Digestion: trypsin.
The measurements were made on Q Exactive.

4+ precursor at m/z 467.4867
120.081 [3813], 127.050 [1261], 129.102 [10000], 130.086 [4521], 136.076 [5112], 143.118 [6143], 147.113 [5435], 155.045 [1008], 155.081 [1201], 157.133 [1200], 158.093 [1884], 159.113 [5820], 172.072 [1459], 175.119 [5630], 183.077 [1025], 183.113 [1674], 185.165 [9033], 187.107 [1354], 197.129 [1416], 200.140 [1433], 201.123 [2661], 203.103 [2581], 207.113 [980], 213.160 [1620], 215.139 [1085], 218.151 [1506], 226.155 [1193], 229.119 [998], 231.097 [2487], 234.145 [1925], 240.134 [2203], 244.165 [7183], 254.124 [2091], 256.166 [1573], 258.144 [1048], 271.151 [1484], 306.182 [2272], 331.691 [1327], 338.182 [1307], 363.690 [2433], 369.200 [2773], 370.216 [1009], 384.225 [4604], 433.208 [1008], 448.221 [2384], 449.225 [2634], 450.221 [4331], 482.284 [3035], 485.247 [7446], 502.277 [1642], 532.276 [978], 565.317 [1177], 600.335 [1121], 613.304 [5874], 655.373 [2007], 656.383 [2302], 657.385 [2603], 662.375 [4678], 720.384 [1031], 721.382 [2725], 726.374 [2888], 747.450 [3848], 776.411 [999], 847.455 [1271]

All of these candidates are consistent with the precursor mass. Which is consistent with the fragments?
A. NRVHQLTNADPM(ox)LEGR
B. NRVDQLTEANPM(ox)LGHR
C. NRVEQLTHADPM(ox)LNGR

Option B, NRVDQLTEANPM(ox)LGHR. b and y ions that find a matching peak: 3 for A, 9 for B and 3 for C.

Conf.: confident, 99%
Interpreted peaks:
y_1	175.119
y_3	369.200
y_4	482.284
y_6	726.374
y_6^2	363.690
b_2	271.151
b_3	370.216
b_4	485.247
b_5	613.304
y_1-17	158.093
y_5-64	565.317
y_6-64	662.375
y_6-64^2	331.691
y_7-64	776.411
y_8-64	847.455
b_2-17	254.124